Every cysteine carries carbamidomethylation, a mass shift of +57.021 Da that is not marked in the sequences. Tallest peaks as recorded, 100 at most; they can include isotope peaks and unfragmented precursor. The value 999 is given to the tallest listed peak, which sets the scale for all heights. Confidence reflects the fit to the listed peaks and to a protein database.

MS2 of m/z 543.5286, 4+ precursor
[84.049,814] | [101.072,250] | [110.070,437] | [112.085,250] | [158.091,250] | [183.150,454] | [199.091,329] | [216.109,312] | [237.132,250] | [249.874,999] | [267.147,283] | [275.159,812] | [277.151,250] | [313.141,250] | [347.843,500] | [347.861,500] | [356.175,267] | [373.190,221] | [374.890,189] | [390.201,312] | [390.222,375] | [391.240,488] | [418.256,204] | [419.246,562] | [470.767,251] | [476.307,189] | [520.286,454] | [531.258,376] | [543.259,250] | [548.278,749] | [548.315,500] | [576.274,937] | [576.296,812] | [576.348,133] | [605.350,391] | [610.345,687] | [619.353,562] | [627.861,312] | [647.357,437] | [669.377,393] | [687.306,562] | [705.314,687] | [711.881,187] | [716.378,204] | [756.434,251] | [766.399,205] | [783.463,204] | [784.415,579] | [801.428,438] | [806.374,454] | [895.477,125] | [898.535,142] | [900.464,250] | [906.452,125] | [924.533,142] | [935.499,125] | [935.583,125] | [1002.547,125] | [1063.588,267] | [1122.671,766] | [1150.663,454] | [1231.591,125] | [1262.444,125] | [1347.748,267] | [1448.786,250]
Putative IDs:
- RYVEVHRPLSQTEGENTR | 0.99
Elemental formula: C91H147N31O31
Error: -1.2 ppm
Intensity explained: 40%
Bond coverage: 10 of 17
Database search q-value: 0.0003
Precursor neutral mass: 2170.085 Da
Stretches of unproven order: R1-V3, P8-L9, G14-R18
Fragment matches:
576.274  y5
548.278  b4
610.345  b10-H2O++
705.314  y6
784.415  b6
419.246  b3
619.353  b10++
687.306  y6-H2O
391.240  a3
806.374  y7
1150.663  b9
110.070  immonium H
647.357  b5
531.258  b4-NH3
1347.748  b11-H2O
470.767  b7++
101.072  immonium Q
158.091  y1-NH3
1448.786  b12-H2O
373.190  y3-NH3
766.399  b6-H2O
1231.591  y11

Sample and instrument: Organism of origin: Klebsiella pneumoniae. The protease used was trypsin. The instrument used was TripleTOF 5600.